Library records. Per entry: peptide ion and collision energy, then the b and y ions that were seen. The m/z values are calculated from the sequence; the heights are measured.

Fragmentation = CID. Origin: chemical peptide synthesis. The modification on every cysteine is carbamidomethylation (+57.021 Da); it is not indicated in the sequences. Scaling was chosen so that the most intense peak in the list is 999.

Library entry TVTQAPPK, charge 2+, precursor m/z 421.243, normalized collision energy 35
147.113 = 14 = y1
201.123 = 324 = b2
206.631 = 1 = y4++
244.166 = 23 = y2
302.171 = 25 = b3
321.184 = 61 = y6++
341.218 = 193 = y3
370.719 = 33 = y7++
412.255 = 999 = y4
430.230 = 32 = b4
501.267 = 132 = b5
540.314 = 50 = y5
598.320 = 19 = b6
641.362 = 941 = y6
695.372 = 9 = b7
740.430 = 5 = y7

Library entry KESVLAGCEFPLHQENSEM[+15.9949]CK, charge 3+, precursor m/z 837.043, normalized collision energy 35
258.145 = 66 = b2
279.168 = 12 = b5++
307.143 = 37 = y2
343.198 = 34 = b7++
345.177 = 34 = b3
423.213 = 15 = b8++
444.245 = 66 = b4
454.179 = 85 = y3
457.173 = 32 = y7++
487.734 = 25 = b9++
521.202 = 37 = y8++
557.329 = 241 = b5
561.268 = 19 = b10++
583.221 = 86 = y4
589.732 = 337 = y9++
609.795 = 46 = b11++
628.366 = 243 = b6
646.274 = 98 = y10++
666.337 = 44 = b12++
670.253 = 92 = y5
685.388 = 99 = b7
694.800 = 404 = y11++
734.866 = 221 = b13++
768.334 = 754 = y12++
784.296 = 287 = y6
798.896 = 212 = b14++
845.419 = 18 = b8
913.339 = 416 = y7
920.438 = 76 = b16++
941.382 = 999 = y15++
963.954 = 15 = b17++
974.461 = 424 = b9
976.900 = 960 = y16++
1028.476 = 87 = b18++
1041.398 = 239 = y8
1082.977 = 135 = y18++
1101.993 = 64 = b19++
1121.530 = 239 = b10
1126.493 = 851 = y19++
1178.457 = 201 = y9
1182.009 = 125 = b20++
1218.582 = 36 = b11
1291.541 = 40 = y10
1331.666 = 206 = b12
1388.593 = 196 = y11
1468.725 = 29 = b13
1535.662 = 13 = y12
1596.784 = 6 = b14
1824.735 = 3 = y14
1839.869 = 7 = b16
1881.756 = 9 = y15
1952.794 = 9 = y16

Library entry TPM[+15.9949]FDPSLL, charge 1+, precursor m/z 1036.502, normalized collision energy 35
332.218 = 1 = y3
346.143 = 39 = b3
429.271 = 174 = y4
493.212 = 75 = b4
544.298 = 283 = y5
608.238 = 999 = b5
691.366 = 46 = y6
705.291 = 7 = b6
792.323 = 115 = b7
838.401 = 69 = y7
905.407 = 892 = b8
935.454 = 41 = y8

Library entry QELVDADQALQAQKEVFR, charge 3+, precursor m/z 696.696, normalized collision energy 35
211.132 = 1 = y3++
258.108 = 12 = b2
322.187 = 7 = y2
339.700 = 7 = y5++
371.193 = 21 = b3
403.730 = 4 = y6++
421.256 = 23 = y3
439.248 = 27 = y7++
470.261 = 11 = b4
503.277 = 25 = y8++
550.298 = 32 = y4
559.819 = 26 = y9++
585.288 = 7 = b5
595.338 = 25 = y10++
656.325 = 5 = b6
659.367 = 117 = y11++
678.393 = 76 = y5
716.881 = 122 = y12++
752.399 = 347 = y13++
769.894 = 9 = b14++
771.352 = 10 = b7
806.452 = 19 = y6
809.913 = 999 = y14++
834.415 = 6 = b15++
859.447 = 282 = y15++
877.489 = 28 = y7
883.950 = 7 = b16++
899.411 = 5 = b8
915.989 = 300 = y16++
970.448 = 7 = b9
980.510 = 11 = y17++
1005.548 = 20 = y8
1083.532 = 3 = b10
1118.632 = 4 = y9
1189.669 = 3 = y10
1211.590 = 2 = b11
1410.686 = 1 = b13

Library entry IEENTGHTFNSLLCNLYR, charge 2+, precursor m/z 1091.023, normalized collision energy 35
338.182 = 43 = y2
372.177 = 10 = b3
451.266 = 41 = y3
486.219 = 13 = b4
515.235 = 7 = b9++
565.309 = 135 = y4
572.257 = 1 = b10++
576.795 = 3 = y9++
587.267 = 23 = b5
644.289 = 18 = b6
650.329 = 13 = y10++
672.315 = 7 = b12++
725.340 = 429 = y5
769.383 = 124 = y12++
781.348 = 292 = b7
797.893 = 67 = y13++
808.872 = 4 = b14++
838.424 = 460 = y6
848.417 = 140 = y14++
865.894 = 15 = b15++
882.395 = 207 = b8
905.439 = 280 = y15++
922.436 = 16 = b16++
951.508 = 273 = y7
969.960 = 542 = y16++
1003.967 = 7 = b17++
1029.464 = 157 = b9
1034.481 = 155 = y17++
1038.540 = 394 = y8
1143.506 = 178 = b10
1152.583 = 596 = y9
1230.539 = 75 = b11
1299.651 = 773 = y10
1343.623 = 148 = b12
1400.699 = 999 = y11
1456.707 = 288 = b13
1537.758 = 294 = y12
1594.779 = 365 = y13
1616.737 = 78 = b14
1695.827 = 82 = y14
1730.780 = 49 = b15
1809.870 = 16 = y15
1843.864 = 75 = b16
1938.913 = 13 = y16

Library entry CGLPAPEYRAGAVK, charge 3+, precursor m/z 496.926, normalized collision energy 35
147.113 = 2 = y1
159.113 = 1 = y3++
218.059 = 48 = b2
223.142 = 1 = y5++
246.181 = 1 = y2
317.218 = 1 = y3
331.143 = 257 = b3
382.724 = 49 = y7++
428.196 = 3 = b4
445.277 = 4 = y5
447.246 = 2 = y8++
495.772 = 1 = y9++
522.750 = 3 = b9++
531.291 = 19 = y10++
558.269 = 1 = b10++
579.817 = 999 = y11++
596.286 = 2 = b6
601.378 = 1 = y6
622.298 = 6 = b12++
636.359 = 83 = y12++
664.870 = 24 = y13++
671.832 = 3 = b13++
725.329 = 8 = b7
764.441 = 3 = y7
893.484 = 1 = y8
990.537 = 4 = y9
1044.493 = 1 = b9
1061.574 = 1 = y10
1115.530 = 1 = b10
1172.552 = 1 = b11
1243.589 = 1 = b12

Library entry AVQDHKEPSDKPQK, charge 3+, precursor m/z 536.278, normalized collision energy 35
171.113 = 63 = b2
299.171 = 74 = b3
308.177 = 19 = y5++
340.180 = 29 = b6++
372.224 = 104 = y3
400.219 = 999 = y7++
404.701 = 390 = b7++
414.198 = 120 = b4
453.227 = 45 = b8++
464.740 = 111 = y8++
500.319 = 477 = y4
528.788 = 156 = y9++
551.257 = 111 = b5
554.257 = 260 = b10++
597.317 = 478 = y10++
615.346 = 173 = y5
618.304 = 64 = b11++
654.831 = 245 = y11++
666.831 = 140 = b12++
679.352 = 151 = b6
702.378 = 152 = y6
718.860 = 549 = y12++
730.860 = 116 = b13++
768.394 = 33 = y13++
799.431 = 377 = y7
808.395 = 311 = b7
928.473 = 21 = y8
992.480 = 10 = b9
1056.568 = 24 = y9
1107.506 = 32 = b10

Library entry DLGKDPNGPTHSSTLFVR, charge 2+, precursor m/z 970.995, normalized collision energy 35
274.187 = 1 = y2
286.140 = 2 = b3
414.235 = 107 = b4
421.256 = 39 = y3
498.243 = 2 = b10++
524.283 = 5 = y9++
529.262 = 324 = b5
534.340 = 28 = y4
572.809 = 11 = y10++
601.320 = 34 = y11++
610.289 = 8 = b12++
626.314 = 9 = b6
635.388 = 32 = y5
658.341 = 32 = y12++
704.329 = 10 = b14++
706.868 = 498 = y13++
722.420 = 71 = y6
740.357 = 29 = b7
764.381 = 115 = y14++
797.379 = 32 = b8
809.452 = 162 = y7
828.429 = 71 = y15++
834.405 = 9 = b16++
856.939 = 152 = y16++
883.939 = 16 = b17++
894.432 = 7 = b9
913.481 = 785 = y17++
946.510 = 129 = y8
995.479 = 14 = b10
1047.558 = 17 = y9
1132.538 = 60 = b11
1144.611 = 139 = y10
1201.632 = 186 = y11
1219.570 = 26 = b12
1306.602 = 15 = b13
1315.675 = 33 = y12
1407.650 = 9 = b14
1412.728 = 999 = y13
1520.734 = 25 = b15
1527.755 = 103 = y14
1655.850 = 2 = y15
1667.802 = 11 = b16
1712.871 = 1 = y16
1766.871 = 47 = b17

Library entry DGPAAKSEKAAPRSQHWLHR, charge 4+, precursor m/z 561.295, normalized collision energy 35
173.056 = 13 = b2
175.119 = 60 = y1
204.452 = 1 = y4+++
213.135 = 4 = y3++
250.138 = 10 = y5+++
270.108 = 34 = b3
295.487 = 25 = b9+++
306.174 = 80 = y4++
312.178 = 59 = y2
314.158 = 7 = b7++
319.166 = 4 = b10+++
341.146 = 25 = b4
342.845 = 4 = b11+++
373.869 = 4 = y8+++
374.704 = 76 = y5++
375.196 = 76 = b12+++
378.680 = 7 = b8++
406.220 = 22 = y9+++
412.183 = 80 = b5
425.262 = 266 = y3
427.230 = 16 = b13+++
453.578 = 11 = y11+++
456.241 = 48 = b14+++
478.246 = 54 = b10++
482.249 = 23 = y7++
496.276 = 165 = y12+++
513.764 = 109 = b11++
540.278 = 84 = b6
544.613 = 239 = b16+++
562.291 = 6 = b12++
568.301 = 164 = y14+++
606.640 = 155 = b17+++
608.826 = 295 = y9++
611.341 = 609 = y4
627.310 = 20 = b7
640.341 = 22 = b13++
644.334 = 265 = b18+++
644.344 = 265 = y10++
679.863 = 999 = y11++
683.857 = 78 = b14++
690.708 = 486 = y18+++
709.715 = 34 = y19+++
743.911 = 120 = y12++
747.887 = 35 = b15++
748.400 = 66 = y5
756.352 = 90 = b8
808.432 = 74 = y13++
816.416 = 210 = b16++
851.948 = 119 = y14++
876.459 = 4 = y6
884.447 = 25 = b9
909.456 = 22 = b17++
915.995 = 8 = y15++
951.514 = 11 = y16++
955.484 = 6 = b10
963.491 = 6 = y7
965.998 = 52 = b18++
1026.521 = 4 = b11
1034.527 = 1 = b19++
1035.559 = 1 = y18++
1064.070 = 1 = y19++
1119.592 = 1 = y8
1123.574 = 1 = b12
1216.645 = 1 = y9
1279.675 = 1 = b13